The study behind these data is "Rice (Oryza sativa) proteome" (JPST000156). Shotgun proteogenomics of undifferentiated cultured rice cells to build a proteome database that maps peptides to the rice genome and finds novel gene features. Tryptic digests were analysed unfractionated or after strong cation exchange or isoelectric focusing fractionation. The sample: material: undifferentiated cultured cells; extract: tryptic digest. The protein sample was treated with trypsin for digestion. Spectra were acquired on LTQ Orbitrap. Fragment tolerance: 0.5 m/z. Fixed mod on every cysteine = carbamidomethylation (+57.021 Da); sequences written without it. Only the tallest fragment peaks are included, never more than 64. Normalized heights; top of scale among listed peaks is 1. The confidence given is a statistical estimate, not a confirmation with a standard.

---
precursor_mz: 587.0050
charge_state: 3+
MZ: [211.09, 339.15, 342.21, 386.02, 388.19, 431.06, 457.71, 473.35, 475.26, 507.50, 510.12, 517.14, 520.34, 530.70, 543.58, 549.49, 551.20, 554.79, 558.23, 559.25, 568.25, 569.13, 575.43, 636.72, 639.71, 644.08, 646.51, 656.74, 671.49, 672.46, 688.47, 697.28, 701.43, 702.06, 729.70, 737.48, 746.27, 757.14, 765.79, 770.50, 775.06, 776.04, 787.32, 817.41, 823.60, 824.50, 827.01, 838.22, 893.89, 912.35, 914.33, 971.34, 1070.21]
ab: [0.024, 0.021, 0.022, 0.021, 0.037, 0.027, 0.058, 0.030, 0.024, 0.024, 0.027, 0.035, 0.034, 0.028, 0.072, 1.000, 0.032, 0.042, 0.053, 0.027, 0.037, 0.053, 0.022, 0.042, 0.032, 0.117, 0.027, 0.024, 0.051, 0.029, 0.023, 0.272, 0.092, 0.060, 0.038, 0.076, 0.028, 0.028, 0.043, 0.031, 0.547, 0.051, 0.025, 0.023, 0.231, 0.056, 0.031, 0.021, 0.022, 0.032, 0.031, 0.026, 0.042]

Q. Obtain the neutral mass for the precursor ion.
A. The value is 1757.993 Da, the product of (m/z − 1.00728) and 3.

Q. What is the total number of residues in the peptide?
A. Length: 17 residues.

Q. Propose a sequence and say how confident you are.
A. LPFDDASVGSVLAVIKK
Est. probability: 99%

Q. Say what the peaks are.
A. 211.09 -> b(2) | 388.19 -> y(3) | 457.71 -> y(9)++ | 473.35 -> b(4) | 507.50 -> y(10)++ | 549.49 -> y(16)+++ | 558.23 -> y(5) | 644.08 -> y(13)++ | 671.49 -> y(6) | 672.46 -> y(6) 13C | 701.43 -> y(14)++ | 746.27 -> b(7) | 770.50 -> y(7) | 775.06 -> y(15)++ | 823.60 -> y(16)++